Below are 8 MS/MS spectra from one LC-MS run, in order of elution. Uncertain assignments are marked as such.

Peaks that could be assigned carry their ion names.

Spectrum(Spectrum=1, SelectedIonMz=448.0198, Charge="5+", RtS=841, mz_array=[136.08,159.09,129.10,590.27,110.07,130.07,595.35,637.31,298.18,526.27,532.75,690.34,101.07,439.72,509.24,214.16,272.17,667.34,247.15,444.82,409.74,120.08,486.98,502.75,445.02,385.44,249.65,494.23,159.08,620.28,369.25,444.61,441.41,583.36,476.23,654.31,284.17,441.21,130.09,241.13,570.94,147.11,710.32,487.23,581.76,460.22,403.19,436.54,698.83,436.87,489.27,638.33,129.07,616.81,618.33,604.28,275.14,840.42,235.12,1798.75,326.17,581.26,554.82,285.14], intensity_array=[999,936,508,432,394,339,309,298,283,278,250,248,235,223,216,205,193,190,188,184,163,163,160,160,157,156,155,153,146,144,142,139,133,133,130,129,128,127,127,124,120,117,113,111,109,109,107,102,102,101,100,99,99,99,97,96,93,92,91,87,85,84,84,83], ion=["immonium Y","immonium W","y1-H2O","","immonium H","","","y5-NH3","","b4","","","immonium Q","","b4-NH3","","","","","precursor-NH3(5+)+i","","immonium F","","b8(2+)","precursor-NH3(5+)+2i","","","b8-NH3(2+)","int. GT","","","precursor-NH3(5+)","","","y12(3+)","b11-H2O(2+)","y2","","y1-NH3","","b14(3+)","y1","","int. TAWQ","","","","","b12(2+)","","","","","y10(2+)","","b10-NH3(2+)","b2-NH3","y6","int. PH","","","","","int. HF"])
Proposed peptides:
  KYPHFHGHYGTAWQNQHK (90%)
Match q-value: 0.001

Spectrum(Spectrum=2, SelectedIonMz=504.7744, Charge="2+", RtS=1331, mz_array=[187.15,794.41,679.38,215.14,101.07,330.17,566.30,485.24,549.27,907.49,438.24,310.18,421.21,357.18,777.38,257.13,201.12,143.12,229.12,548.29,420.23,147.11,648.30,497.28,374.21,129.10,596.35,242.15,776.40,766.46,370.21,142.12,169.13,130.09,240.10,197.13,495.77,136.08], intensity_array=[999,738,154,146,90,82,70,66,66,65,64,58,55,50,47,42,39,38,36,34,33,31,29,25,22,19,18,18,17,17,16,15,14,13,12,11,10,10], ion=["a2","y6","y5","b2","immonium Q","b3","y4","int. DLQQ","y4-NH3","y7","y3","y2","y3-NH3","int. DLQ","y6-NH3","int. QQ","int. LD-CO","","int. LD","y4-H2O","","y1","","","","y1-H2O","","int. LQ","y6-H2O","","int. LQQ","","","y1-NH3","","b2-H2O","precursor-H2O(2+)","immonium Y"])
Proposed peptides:
  TLDLQQYK (99%)
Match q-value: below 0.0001

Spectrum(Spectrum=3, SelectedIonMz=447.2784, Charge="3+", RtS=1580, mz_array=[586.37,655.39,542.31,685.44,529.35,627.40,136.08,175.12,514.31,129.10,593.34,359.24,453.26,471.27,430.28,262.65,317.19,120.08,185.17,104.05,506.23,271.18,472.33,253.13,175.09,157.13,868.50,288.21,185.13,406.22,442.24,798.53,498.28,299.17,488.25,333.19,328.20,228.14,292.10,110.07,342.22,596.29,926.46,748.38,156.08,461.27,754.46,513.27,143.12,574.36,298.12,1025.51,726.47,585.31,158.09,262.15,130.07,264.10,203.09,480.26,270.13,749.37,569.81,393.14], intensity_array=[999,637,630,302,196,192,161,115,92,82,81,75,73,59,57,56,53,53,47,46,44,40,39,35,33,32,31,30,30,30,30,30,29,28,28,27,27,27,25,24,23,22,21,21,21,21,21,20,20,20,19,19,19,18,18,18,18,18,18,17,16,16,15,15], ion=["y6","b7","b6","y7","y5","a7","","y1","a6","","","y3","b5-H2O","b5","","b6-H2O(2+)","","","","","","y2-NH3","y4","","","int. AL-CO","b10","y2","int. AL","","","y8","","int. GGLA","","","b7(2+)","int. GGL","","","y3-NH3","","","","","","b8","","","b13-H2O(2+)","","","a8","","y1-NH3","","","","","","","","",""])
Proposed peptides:
  RAAATALVGGLALR (99%)
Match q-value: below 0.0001
Another precursor seems to contribute: KFPDPYYIAAR, 3+, precursor 447.57. Ions: y3 317.19, y4 430.28, b4 488.25, b5 585.31, y5 593.34, b6 748.38

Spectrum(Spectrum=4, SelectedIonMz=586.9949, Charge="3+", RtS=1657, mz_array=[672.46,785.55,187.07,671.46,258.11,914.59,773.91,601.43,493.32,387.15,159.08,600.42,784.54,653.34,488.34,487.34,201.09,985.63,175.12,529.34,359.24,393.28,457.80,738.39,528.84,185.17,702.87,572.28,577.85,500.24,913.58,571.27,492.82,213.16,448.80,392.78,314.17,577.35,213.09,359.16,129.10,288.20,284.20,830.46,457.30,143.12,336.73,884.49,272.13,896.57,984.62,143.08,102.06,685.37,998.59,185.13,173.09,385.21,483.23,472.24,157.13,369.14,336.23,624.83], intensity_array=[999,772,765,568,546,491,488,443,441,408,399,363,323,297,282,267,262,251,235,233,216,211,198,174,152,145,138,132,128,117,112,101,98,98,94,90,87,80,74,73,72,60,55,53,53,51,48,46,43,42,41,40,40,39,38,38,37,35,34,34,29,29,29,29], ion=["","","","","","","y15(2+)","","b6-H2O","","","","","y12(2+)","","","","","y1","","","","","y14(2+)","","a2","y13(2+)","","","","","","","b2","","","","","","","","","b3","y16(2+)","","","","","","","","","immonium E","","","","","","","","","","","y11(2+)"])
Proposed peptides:
  VLAAVGSGQEAINAFRR (90%)
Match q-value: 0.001
Another precursor seems to contribute: DAAELALKAIR, 2+, precursor 585.85. Ions: b2 187.07, b3 258.11, y2 288.20, y3 359.24, b4 387.15, y4 487.34, b5 500.24, b6 571.27, y5 600.42, y6 671.46, y7 784.54, y8 913.58, y9 984.62

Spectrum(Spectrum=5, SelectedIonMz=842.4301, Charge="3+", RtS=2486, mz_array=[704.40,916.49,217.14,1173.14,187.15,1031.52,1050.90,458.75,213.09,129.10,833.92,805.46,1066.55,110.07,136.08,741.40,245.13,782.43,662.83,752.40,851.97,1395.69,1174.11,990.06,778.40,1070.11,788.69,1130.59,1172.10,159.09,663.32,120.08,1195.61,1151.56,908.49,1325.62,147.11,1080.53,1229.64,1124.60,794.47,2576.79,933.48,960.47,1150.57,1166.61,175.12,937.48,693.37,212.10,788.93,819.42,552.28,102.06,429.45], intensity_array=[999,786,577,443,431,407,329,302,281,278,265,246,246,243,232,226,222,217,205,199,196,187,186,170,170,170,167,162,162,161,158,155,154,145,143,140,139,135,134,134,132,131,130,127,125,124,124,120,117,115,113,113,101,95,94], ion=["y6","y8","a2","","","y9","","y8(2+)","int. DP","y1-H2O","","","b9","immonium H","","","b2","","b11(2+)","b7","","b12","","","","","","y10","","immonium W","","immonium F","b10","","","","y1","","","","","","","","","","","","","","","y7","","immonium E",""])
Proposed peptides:
  MIGISHLWQEEAVDPDPELFAK (90%)
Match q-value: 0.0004

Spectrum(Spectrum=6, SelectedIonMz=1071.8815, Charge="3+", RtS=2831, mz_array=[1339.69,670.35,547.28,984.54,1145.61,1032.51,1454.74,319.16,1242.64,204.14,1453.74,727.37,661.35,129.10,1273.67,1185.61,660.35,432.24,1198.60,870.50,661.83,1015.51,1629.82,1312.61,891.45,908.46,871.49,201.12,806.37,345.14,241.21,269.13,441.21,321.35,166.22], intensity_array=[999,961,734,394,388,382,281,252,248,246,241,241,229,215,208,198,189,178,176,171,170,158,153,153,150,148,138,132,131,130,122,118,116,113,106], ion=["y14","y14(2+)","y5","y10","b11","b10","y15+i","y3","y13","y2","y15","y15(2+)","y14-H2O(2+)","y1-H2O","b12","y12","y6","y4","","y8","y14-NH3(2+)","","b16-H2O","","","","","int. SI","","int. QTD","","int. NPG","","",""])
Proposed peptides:
  IIGAGPFDNFIQTDASINPGNSGGPLIDLDGK (90%)
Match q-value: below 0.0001

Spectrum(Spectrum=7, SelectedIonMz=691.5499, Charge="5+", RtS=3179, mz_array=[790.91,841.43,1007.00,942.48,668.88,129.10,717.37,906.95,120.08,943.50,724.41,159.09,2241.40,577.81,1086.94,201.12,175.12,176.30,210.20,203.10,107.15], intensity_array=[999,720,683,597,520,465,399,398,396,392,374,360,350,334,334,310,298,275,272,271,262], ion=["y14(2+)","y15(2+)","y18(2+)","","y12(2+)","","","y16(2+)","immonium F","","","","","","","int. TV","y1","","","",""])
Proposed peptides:
  TIVHDLFANTETVEAMTDEALDALKHGEVQR (60%)

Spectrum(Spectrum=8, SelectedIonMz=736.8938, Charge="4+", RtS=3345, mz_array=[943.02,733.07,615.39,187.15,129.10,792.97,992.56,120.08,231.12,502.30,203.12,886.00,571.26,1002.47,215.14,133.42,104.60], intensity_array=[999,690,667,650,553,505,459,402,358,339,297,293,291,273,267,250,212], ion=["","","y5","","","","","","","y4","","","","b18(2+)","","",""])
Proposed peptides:
  SVEDKPGMPAYLKELSEEAAAILVEVR (60%)

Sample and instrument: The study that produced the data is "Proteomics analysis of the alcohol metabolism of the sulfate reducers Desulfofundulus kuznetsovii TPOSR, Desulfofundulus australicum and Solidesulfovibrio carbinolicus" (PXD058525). Sample conditions: material: cells; genotype: wild type; treatment: electron donor: methanol; dose: 20 mM; medium: sulfate basal medium with cobalt and vitamin B12; time: mid-exponential phase. The enzyme used for digestion was trypsin. Setup: Orbitrap Exploris 480, HCD.